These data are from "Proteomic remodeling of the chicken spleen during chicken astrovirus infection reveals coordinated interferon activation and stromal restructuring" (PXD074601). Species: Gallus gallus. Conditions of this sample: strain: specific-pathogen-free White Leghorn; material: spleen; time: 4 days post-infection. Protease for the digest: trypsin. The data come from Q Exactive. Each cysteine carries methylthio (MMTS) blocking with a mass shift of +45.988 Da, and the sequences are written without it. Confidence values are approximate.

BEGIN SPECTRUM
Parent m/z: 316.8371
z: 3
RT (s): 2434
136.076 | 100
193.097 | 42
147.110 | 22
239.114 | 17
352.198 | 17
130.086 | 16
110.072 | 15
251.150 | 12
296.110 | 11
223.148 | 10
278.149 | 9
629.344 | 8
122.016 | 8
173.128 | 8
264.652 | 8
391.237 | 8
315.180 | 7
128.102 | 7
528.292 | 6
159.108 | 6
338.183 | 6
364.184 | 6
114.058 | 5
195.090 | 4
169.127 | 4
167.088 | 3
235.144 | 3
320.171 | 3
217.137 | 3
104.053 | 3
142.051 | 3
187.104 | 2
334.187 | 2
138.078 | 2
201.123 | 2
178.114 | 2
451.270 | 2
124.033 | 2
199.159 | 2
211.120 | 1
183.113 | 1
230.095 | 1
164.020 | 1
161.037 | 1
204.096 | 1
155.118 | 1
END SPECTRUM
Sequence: GYVTHLMK
ID confidence: secure
Chemical formula: C43H69N11O11S | Calculated mass: 947.4899 Da | Precursor error: -0.4 ppm | Bond coverage: 5 of 7 | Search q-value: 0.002 | Peptide ends: one end was not made by the enzyme
Fragment assignments: 104.053 immonium M, 110.072 immonium H, 130.086 y1-17, 136.076 immonium Y, 147.110 y1, 173.128 int VT-28, 183.113 int VT-18, 193.097 a2, 201.123 int VT, 211.120 int TH-28, 239.114 int TH, 251.150 int HL, 264.652 y4^2+, 278.149 y2, 315.180 y5^2+, 320.171 int VTH-18, 334.187 int THL-18, 338.183 int VTH, 352.198 int THL, 364.184 int YVT, 391.237 y3, 528.292 y4, 629.344 y5